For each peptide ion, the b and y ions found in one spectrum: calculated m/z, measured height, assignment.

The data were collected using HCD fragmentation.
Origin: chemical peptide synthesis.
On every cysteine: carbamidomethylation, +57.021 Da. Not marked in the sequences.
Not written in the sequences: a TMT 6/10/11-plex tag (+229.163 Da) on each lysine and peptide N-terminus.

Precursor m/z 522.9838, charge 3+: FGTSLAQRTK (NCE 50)
317.216	2	y(3)^2
376.276	56	y(1)
377.239	31	b(1)
381.245	2	y(4)^2
416.764	2	y(5)^2
434.260	36	b(2)
473.306	1	y(6)^2
477.323	55	y(2)
516.822	2	y(7)^2
535.308	64	b(3)
567.346	1	y(8)^2
595.856	3	y(9)^2
596.338	4	b(9)^2
622.340	100	b(4)
633.424	1	y(3)
735.424	28	b(5)
761.483	2	y(4)
806.461	11	b(6)
832.520	4	y(5)
934.520	5	b(7)
945.604	1	y(6)
1032.636	5	y(7)
1190.705	5	y(9)

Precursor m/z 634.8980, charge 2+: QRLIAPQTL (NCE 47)
132.102	57	y(1)
233.150	43	y(2)
358.229	69	b(1)
361.208	6	y(3)
370.753	100	b(4)^2
406.271	69	b(5)^2
454.798	74	b(6)^2
458.261	20	y(4)
514.330	80	b(2)
518.827	37	b(7)^2
529.298	6	y(5)
569.351	6	b(8)^2
627.414	51	b(3)
740.498	60	b(4)
811.535	46	b(5)
908.588	6	b(6)
1036.646	9	b(7)

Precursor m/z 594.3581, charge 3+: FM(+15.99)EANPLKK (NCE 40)
367.270	10	y(2)^2
376.276	71	y(1)
377.239	51	b(1)
423.812	5	y(3)^2
472.339	100	y(4)^2
524.274	5	b(2)
529.360	25	y(5)^2
564.879	34	y(6)^2
629.400	24	y(7)^2
653.317	11	b(3)
702.918	7	y(8)^2
703.399	9	b(8)^2
724.354	6	b(4)
733.534	34	y(2)
838.397	17	b(5)
846.618	11	y(3)
943.670	51	y(4)
1048.533	2	b(7)
1057.713	10	y(5)
1128.750	7	y(6)
1257.793	2	y(7)
1404.828	32	y(8)

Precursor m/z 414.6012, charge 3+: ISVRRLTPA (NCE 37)
187.108	100	y(2)
288.155	4	y(3)
357.224	2	y(6)^2
406.759	2	y(7)^2
421.282	14	b(5)^2
430.286	24	b(2)
450.275	8	y(8)^2
477.824	4	b(6)^2
528.348	1	b(7)^2
529.355	8	b(3)
557.341	5	y(5)
576.874	1	b(8)^2
685.456	3	b(4)

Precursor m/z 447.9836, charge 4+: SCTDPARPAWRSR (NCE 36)
175.119	5	y(1)
262.151	2	y(2)
317.202	4	b(1)
333.858	1	y(8)^3
366.209	100	y(9)^3
386.714	8	y(6)^2
477.233	6	b(2)
500.283	2	y(8)^2
548.810	7	y(9)^2
578.281	3	b(3)
693.307	40	b(4)
736.862	1	y(12)^2
772.421	2	y(6)

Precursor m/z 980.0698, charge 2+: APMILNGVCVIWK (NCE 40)
301.207	100	b(1)
376.276	64	y(1)
398.260	18	b(2)
529.301	66	b(3)
562.355	89	y(2)
642.385	55	b(4)
675.439	40	y(3)
755.469	25	b(5)
774.508	11	y(4)
869.512	17	b(6)
926.533	22	b(7)
934.538	21	y(5)
1025.602	12	b(8)
1033.607	4	y(6)
1090.628	9	y(7)
1185.632	14	b(9)
1204.671	7	y(8)
1284.701	5	b(10)
1317.755	5	y(9)
1397.785	2	b(11)
1430.839	1	y(10)
1658.932	2	y(12)

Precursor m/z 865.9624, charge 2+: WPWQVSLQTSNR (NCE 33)
175.119	8	y(1)
376.194	2	y(3)
416.250	60	b(1)
477.242	3	y(4)
605.300	2	y(5)
658.341	4	y(11)^2
718.384	2	y(6)
805.416	12	y(7)
827.440	9	b(4)
904.485	10	y(8)
926.509	5	b(5)
1013.541	4	b(6)
1032.543	11	y(9)
1126.625	4	b(7)
1218.623	6	y(10)
1254.683	4	b(8)
1315.675	100	y(11)